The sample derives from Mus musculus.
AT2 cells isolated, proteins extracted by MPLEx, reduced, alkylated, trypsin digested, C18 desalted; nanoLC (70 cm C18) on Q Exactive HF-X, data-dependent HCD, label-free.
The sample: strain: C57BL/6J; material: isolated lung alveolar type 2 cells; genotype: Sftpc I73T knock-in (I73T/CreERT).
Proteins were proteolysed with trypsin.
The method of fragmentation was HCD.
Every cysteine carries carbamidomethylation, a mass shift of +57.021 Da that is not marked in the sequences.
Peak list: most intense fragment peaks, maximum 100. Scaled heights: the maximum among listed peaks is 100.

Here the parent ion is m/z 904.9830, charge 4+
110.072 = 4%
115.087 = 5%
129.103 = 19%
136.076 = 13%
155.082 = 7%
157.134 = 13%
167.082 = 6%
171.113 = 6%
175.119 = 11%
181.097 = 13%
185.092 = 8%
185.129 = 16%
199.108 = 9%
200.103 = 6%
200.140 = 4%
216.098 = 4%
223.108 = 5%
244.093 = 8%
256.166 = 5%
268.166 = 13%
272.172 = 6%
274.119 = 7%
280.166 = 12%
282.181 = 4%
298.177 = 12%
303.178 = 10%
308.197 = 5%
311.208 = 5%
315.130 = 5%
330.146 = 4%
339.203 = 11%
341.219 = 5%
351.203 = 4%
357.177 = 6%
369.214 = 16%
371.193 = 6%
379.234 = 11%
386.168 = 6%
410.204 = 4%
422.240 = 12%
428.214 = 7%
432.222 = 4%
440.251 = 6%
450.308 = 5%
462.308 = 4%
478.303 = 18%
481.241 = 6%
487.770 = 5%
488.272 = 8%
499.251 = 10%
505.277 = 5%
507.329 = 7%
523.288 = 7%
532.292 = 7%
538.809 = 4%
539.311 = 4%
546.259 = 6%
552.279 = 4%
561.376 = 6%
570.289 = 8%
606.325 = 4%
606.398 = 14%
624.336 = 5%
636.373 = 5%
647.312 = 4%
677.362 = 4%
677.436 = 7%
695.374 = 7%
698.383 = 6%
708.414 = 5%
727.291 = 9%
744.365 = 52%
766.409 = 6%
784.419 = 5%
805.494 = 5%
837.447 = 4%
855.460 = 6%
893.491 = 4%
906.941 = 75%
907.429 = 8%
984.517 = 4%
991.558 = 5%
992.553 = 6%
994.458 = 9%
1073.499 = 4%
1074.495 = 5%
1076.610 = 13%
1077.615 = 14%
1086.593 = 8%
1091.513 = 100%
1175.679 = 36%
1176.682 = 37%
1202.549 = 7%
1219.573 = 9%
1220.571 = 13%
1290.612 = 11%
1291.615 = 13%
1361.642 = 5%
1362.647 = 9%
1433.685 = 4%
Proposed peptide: LAADGAAKPPLAVPTVAPGLATTTAAAQPSYPSQEQR (confident)
Mods: none; Calculated monoisotopic mass: 3615.8897 Da; Explained intensity: 60%; Bonds covered: 20 of 36; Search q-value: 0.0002; Measured neutral mass: 3615.903 Da
Peak labels: 1091.513 -> y_9; 744.365 -> y_6; 1176.682 -> b_13+i; 1175.679 -> b_13; 478.303 -> internal-PPLAV; 369.214 -> internal-AVPT; 185.129 -> b_2; 1077.615 -> b_12+i; 1076.610 -> b_12; 1291.615 -> y_11+i; 268.166 -> internal-AVP; 157.134 -> a_2; 136.076 -> imm(Y); 280.166 -> internal-VPT-H2O; 298.177 -> internal-VPT; 339.203 -> internal-APGL; 379.234 -> internal-PPLA; 175.119 -> y_1; 1290.612 -> y_11; 303.178 -> y_2; 499.251 -> b_6; 994.458 -> y_8; 1219.573 -> y_10; 570.289 -> b_7; 907.429 -> y_7; 244.093 -> internal-ADG; 1202.549 -> y_10-NH3; 428.214 -> b_5; 523.288 -> internal-PTVAPG; 440.251 -> internal-PGLAT; 698.383 -> b_8; 371.193 -> b_4; 546.259 -> y_9^2; 481.241 -> b_6-H2O; 386.168 -> internal-QEQ; 200.103 -> internal-GAA; 1074.495 -> y_9-NH3; 315.130 -> internal-AADG; 308.197 -> internal-PPL; 1361.642 -> y_12; 256.166 -> b_3; 647.312 -> y_5; 432.222 -> y_3; 410.204 -> b_5-H2O; 539.311 -> b_12^2+i; 552.279 -> b_7-H2O; 538.809 -> b_12^2; 1073.499 -> y_9-H2O; 282.181 -> internal-PLA